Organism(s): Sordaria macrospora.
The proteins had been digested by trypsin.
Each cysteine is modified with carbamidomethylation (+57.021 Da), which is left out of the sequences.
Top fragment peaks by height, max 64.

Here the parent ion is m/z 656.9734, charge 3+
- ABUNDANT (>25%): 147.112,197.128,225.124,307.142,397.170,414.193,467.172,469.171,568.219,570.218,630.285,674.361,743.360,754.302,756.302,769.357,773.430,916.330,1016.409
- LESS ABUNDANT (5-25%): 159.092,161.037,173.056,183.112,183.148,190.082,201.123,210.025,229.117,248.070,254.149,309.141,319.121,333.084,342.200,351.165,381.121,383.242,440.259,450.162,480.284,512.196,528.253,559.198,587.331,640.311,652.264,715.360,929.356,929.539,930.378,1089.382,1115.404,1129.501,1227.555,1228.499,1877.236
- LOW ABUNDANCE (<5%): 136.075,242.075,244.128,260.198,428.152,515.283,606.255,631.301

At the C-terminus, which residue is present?
Lysine (K)

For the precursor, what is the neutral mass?
1967.898 Da, calculated as (m/z − 1.00728) × 3.

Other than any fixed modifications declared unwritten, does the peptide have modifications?
Yes, namely acetylation on the N-terminus.

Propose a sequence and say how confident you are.
[Acetyl]-ADTDKGLPISCECGYIK
Chance of being right: 99%

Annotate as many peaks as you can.
136.075 = immonium Y, 147.112 = y1, 260.198 = y2, 381.121 = CGY internal, 480.284 = y4, 630.285 = b6, 640.311 = y5, 715.360 = a7, 743.360 = b7, 769.357 = y6, 1016.409 = y8, 1129.501 = y9

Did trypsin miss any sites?
After K5; 1 in total.

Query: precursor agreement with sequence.
The m/z calculates to 656.9729, so the error is +0.8 ppm.